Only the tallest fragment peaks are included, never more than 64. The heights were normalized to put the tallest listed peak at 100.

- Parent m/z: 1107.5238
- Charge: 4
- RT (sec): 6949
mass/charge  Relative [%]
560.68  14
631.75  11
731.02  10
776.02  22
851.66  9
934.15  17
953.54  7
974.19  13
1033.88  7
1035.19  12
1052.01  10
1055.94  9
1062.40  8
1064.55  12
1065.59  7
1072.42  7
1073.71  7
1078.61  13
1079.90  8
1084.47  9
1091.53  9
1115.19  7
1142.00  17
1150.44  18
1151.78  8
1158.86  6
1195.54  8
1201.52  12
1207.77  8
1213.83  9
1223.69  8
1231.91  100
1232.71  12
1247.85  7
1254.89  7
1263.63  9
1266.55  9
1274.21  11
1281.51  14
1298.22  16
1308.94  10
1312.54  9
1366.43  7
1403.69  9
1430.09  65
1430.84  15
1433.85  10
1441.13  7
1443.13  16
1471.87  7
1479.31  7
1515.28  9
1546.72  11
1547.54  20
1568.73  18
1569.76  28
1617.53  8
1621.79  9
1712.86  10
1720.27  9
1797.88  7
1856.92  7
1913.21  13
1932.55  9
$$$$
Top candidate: C(cam)GPPPPIDNGDITSFPLSVYAPASSVEYQC(cam)QNLYQLEGNK isolated at M+1 - medium, 65%; or C(cam)GPPPPIDNGDITSFPLSVYAPASSVEYQC(cam)QN(deam)LYQLEGNK - very low, 10%; or C(cam)GPPPPIDNGDITSFPLSVYAPASSVEYQ(deam)C(cam)QNLYQLEGNK - very low, 5%; or C(cam)GPPPPIDNGDITSFPLSVYAPASSVEYQC(cam)Q(deam)NLYQLEGNK - very low, 5%; or none of these - very low, 15%
Identified fragments (first sequence): y21^2 (1231.91); y25^2 (1430.09); b15 (1568.73); y20^2 (1150.44); y22^2 (1281.51); y9 (1078.61); b20^2 (1064.55); y27^2 (1546.72); b14-H2O (1403.69); y7 (851.66)

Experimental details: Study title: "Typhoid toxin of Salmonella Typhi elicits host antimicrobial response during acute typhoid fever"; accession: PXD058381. Sample source (organism): Homo sapiens. Plasma proteomics of human participants challenged with wild-type toxigenic or toxin-negative Salmonella Typhi, compared with uninfected baseline samples. The study asks which host proteins are released in response to typhoid toxin during bacteraemia. Sample conditions: material: blood plasma, immunodepleted of 14 abundant proteins. For digestion, trypsin was used. Spectra were acquired by CID fragmentation; the instrument was LTQ Orbitrap Elite. Fragment masses are of low resolution, good to about 0.5 m/z.